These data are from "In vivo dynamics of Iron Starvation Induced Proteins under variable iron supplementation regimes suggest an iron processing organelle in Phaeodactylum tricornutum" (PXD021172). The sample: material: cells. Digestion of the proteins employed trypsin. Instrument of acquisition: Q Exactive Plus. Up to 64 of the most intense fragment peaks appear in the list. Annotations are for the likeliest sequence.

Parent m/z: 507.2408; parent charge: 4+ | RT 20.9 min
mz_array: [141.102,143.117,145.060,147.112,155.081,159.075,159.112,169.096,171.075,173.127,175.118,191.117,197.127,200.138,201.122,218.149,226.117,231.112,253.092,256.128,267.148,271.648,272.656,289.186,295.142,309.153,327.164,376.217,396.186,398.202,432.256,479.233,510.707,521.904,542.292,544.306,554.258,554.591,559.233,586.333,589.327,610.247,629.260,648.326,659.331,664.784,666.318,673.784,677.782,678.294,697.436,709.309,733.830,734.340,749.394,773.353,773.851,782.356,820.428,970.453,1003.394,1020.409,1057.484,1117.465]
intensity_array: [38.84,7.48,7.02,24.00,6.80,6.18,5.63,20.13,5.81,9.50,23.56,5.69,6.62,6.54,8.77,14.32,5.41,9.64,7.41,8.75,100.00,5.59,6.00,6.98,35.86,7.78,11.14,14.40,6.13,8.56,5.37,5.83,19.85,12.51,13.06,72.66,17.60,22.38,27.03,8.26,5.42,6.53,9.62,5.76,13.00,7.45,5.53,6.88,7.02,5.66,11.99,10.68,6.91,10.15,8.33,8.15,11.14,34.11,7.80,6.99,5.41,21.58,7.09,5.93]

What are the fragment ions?
internal-AP-28 = 141.102, y1 = 147.112, internal-PG = 155.081, internal-GT = 159.075, internal-AP = 169.096, y2-18 = 200.138, y2-17 = 201.122, y2 = 218.149, internal-HD = 253.092, internal-PGT = 256.128, a2 = 267.148, y6^2 = 272.656, y3 = 289.186, b2 = 295.142, internal-PASA = 327.164, y4 = 376.217, internal-PASAA = 398.202, y16^3 = 521.904, y6 = 544.306, y17^3 = 554.258, y17^3 13C = 554.591, y7 = 659.331, y15^2 = 733.830, y16-18^2 = 773.353, y16-18^2 13C = 773.851, y16^2 = 782.356, y10 = 970.453, y11 = 1057.484

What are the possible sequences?
FFAPPGTNHSSSHDPASAAK
Conf.: 99%

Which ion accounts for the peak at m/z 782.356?
The ion at m/z 782.356 is y16^2, corresponding to the last 16 residues (PGTNHSSSHDPASAAK), charge 2+.

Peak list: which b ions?
b2.

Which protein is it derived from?
J domain-containing protein (PHATRDRAFT_43133, B7FQR3), residues 107 to 126.

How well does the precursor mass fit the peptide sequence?
That is an error of 0.0 ppm, since the calculated m/z is 507.2408.